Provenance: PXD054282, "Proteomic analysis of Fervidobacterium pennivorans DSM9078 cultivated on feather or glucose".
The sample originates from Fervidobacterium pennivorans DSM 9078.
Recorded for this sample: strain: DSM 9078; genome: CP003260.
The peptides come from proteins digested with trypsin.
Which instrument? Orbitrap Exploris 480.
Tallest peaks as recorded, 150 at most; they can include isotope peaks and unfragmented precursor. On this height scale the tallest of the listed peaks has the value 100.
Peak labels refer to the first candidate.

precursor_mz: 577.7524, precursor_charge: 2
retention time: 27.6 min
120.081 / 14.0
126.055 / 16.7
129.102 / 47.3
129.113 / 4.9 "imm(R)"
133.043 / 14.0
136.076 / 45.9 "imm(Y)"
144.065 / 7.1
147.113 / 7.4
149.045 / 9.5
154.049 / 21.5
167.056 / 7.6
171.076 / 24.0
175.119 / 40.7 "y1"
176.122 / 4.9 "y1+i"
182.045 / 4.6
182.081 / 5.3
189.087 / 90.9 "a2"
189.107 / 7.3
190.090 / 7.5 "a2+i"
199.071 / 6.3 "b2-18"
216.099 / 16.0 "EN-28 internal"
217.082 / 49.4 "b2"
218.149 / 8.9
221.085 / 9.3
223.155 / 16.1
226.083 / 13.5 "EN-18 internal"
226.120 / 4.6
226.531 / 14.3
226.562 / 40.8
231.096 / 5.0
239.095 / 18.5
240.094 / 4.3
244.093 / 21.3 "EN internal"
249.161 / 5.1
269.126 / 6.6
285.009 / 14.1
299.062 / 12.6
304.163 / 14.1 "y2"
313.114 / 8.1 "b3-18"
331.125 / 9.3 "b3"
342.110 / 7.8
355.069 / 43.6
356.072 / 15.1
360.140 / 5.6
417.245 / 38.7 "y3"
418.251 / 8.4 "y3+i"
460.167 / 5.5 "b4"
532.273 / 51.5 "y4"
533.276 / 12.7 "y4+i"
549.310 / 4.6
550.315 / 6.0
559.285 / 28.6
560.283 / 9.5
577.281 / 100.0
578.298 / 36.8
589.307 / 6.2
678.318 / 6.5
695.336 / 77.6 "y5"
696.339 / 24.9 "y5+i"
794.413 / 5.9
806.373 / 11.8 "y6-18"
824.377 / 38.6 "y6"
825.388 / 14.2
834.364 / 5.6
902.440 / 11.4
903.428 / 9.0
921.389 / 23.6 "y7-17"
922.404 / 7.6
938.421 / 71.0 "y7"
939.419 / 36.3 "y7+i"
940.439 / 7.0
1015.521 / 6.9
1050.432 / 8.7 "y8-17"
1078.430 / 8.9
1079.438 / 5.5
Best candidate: SENEYDIER
Confidence: near certain, 99%
Alternatives: none close
Modified residues: none
Precursor error: +1.3 ppm
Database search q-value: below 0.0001
Protein's organism: Fervidobacterium pennivorans
Precursor neutral mass: 1153.490 Da
Peptide ends: one end was not made by the enzyme